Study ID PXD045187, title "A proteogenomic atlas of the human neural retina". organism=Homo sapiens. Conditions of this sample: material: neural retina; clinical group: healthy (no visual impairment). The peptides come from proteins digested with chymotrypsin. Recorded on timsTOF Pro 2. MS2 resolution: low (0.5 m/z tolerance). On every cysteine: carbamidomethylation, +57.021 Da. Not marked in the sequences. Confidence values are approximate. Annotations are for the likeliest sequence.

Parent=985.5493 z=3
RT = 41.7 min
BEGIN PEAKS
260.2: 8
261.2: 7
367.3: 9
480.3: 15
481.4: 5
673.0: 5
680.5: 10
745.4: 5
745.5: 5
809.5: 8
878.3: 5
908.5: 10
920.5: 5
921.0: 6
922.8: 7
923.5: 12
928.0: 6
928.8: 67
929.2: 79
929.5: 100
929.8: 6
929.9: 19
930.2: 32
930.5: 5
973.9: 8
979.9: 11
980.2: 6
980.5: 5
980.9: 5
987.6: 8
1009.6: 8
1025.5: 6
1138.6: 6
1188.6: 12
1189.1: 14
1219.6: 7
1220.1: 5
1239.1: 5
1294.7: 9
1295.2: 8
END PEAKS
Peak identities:
y2 +KL: 260.2
y7: 745.4
y9 +EI: 987.6
y18^2: 928.0
y19^2 +Y: 1009.6
y21^2 +EQ: 1138.6
y22^2 +T: 1189.1
y24^2 +IV: 1294.7
y26^3 +PV: 929.2
b4: 367.3
b5 +I: 480.3
b7 +VT: 680.5
b8 +E: 809.5
b18^2: 921.0
b23^2: 1219.6
precursor-18^3: 979.9
b5 isotope: 481.4
Best match: GIPVIVTEQYPKGLGSTVQEIDLTGVKL 90%
Modifications: none
Chemical formula: C134H224N32O42
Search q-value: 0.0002
From protein: Isochorismatase domain-containing protein 1 (ISOC1, Q96CN7)
Residues: 151-178
Taxon: Homo sapiens
Observed mass: 2953.626 Da